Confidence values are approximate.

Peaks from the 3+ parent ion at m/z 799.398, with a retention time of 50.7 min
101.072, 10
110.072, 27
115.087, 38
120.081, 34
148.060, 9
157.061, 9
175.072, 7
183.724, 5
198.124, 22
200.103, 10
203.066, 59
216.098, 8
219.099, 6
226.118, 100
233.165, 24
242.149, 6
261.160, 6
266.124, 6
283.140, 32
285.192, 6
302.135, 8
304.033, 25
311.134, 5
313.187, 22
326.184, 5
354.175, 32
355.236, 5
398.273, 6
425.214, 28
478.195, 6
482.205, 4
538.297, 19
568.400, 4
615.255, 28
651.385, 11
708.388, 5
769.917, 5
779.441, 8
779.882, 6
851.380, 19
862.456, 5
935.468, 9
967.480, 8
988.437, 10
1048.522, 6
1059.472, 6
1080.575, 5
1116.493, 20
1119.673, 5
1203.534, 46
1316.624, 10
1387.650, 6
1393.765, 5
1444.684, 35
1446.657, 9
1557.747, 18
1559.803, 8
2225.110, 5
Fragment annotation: 148.060: y(1) +E, 219.099: y(2) +A, 478.195: y(4) +QM, 615.255: y(5) +H, 851.380: y(7) +HV, 988.437: y(8) +H, 1059.472: y(9) +A, 1116.493: y(10) +G, 1203.534: y(11) +S, 1316.624: y(12) +I, 1387.650: y(13) +A, 1444.684: y(14) +G, 1557.747: y(15) +L, 935.468: y(19)++, 203.066: b(2) +SD, 302.135: b(3) +V, 1080.575: b(12), 175.072: a(2), 200.103: internal GAA, 216.098: internal SGA, 242.149: internal LGA, 266.124: internal GAH, 283.140: internal PQG, 313.187: internal GAAI, 354.175: internal PQGA, 355.236: internal AILG, 425.214: internal PQGAA, 538.297: internal PQGAAI, 101.072: immonium Q, 110.072: immonium H
Proposed peptide: SDVPQGAAILGAISGAHHVHQMAE
Match probability: 99%
PTMs: none; Chemical formula: C102H162N32O33S; Calculated mass: 2395.1703 Da; Explained intensity: 57%; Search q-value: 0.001; Protein's organism: Escherichia coli; Specificity: one end was not made by the enzyme; Residues whose order the peaks leave open: S1-D2, P4-Q5, G6-I9, H18-V19, Q21-M22

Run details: Species sampled: Escherichia coli. Conditions of this sample: material: periplasmic proteins; medium: M9 medium; mixed: unlabeled and 15N-labeled cells; fraction: 7. The proteins were cleaved with trypsin. Acquisition: HCD on Q Exactive.